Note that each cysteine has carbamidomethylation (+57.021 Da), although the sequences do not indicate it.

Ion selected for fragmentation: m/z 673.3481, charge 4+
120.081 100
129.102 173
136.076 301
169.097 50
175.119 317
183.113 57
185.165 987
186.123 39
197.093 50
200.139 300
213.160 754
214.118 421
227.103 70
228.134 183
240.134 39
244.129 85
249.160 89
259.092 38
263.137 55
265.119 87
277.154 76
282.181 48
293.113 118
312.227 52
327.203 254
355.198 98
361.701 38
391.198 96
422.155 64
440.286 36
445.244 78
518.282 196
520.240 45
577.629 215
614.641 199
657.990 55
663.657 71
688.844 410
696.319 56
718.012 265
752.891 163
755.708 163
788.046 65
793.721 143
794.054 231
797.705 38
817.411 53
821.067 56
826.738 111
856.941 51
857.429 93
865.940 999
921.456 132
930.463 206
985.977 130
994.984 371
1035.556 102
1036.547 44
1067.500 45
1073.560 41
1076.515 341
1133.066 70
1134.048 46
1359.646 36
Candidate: VLVNLYEEPEKPEDALEYIRDR
Conf.: secure
Calculated mass: 2689.3599 Da
Matched intensity: 88%
Bonds covered: 13 of 21
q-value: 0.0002
Protein: c-Myc-binding protein (GEV33_006364, A0A8J6LDM2)
Residues: 32-53
Measured neutral mass: 2689.363 Da
Explained peaks: imm(Y) (136.076); y1 (175.119); a2 (185.165); VN-CO internal (186.123); NL-CO internal (200.139); b2 (213.160); VN internal (214.118); EP internal (227.103); NL internal (228.134); LY-CO internal (249.160); EE internal (259.092); YE-CO internal (265.119); LY internal (277.154); YE internal (293.113); b3 (312.227); LVN internal (327.203); PEK internal (355.198); y5 2+ (361.701); NLY internal (391.198); YEE internal (422.155); LVNL internal (440.286); y8 2+ (518.282); NLYE internal (520.240); y14 3+ (577.629); y16 3+ (663.657); y11 2+ (688.844); PEKPED internal (696.319); y17 3+ (718.012); y12 2+ (752.891); y18 3+ (755.708); y19 3+ (793.721); y19 3+ isotope (794.054); y13 2+ (817.411); y20 3+ (826.738); y14-H2O 2+ (856.941); y14-NH3 2+ (857.429); y14 2+ (865.940); y15-H2O 2+ (921.456); y15 2+ (930.463); y16-H2O 2+ (985.977); y16 2+ (994.984); y8 (1035.556); y17-H2O 2+ (1067.500); y17 2+ (1076.515); y18 2+ (1133.066); y11-NH3 (1359.646)

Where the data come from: The sample analysed here came from Tenebrio molitor. Recorded for this sample: material: ovary; time: 1 days post-eclosion. The proteins underwent trypsin digestion. Run on Q Exactive HF, fragmented with HCD.